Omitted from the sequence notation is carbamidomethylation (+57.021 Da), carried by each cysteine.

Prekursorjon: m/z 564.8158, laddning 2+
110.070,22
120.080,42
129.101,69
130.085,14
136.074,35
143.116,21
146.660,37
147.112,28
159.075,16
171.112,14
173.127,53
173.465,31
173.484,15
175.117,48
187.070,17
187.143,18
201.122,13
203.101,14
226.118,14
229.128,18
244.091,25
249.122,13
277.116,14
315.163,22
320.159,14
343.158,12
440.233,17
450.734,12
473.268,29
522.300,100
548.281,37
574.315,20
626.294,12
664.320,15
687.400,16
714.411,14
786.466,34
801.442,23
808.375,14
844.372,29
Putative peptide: GEGVVLTPQTK
Estimated probability: 0.99
Alternatives: none
Modified residues: none
Theoretical neutral mass: 1127.6186 Da
Matched intensity: 30%
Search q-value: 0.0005
From protein: Uncharacterized protein (ROHU_029444, A0A498LYM3)
Position in protein: 73-83
Precursor neutral mass: 1127.617 Da
Interpreted peaks: 129.10 -> y1-18, 130.09 -> y1-17, 147.11 -> y1, 159.08 -> a2, 187.07 -> b2, 244.09 -> b3, 315.16 -> a4, 343.16 -> b4, 473.27 -> y4, 574.32 -> y5, 687.40 -> y6, 786.47 -> y7

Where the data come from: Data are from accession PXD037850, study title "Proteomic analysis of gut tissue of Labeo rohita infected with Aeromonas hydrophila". Source organism: Labeo rohita. The digest was prepared with trypsin. Fragmentation was carried out by HCD, with Orbitrap Fusion as the instrument.